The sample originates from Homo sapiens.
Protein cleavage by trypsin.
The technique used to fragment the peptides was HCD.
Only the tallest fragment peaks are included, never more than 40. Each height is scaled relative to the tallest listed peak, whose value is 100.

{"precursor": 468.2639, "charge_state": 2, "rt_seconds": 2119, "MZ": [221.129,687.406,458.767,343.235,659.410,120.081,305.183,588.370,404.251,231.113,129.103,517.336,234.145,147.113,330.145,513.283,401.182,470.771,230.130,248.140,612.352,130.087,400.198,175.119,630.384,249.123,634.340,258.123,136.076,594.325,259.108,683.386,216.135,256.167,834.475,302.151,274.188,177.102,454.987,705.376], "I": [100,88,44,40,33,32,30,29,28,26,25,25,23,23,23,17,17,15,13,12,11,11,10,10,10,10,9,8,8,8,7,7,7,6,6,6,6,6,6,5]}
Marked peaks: 147.113 is y1; 234.145 is y2; 305.183 is y3; 404.251 is y4; 517.336 is y5; 588.370 is y6; 659.410 is y7; 129.103 is y1-H2O; 130.087 is y1-NH3; 216.135 is y2-H2O; 258.123 is b2-H2O; 259.108 is b2-NH3; 330.145 is b3-NH3; 400.198 is b4-H2O; 401.182 is b4-NH3; 513.283 is b5-H2O; 612.352 is b6-H2O; 683.386 is b7-H2O; 248.140 is a2; 458.767 is parent-H2O^2+; 256.167 is int AAL; 120.081 is F immonium
Match: QFAALVASK with an M+1 precursor
Estimated confidence: 85%
Could also be: other (15%)
Chemical formula: C43H71N11O12
Backbone bonds with an ion: 7 of 8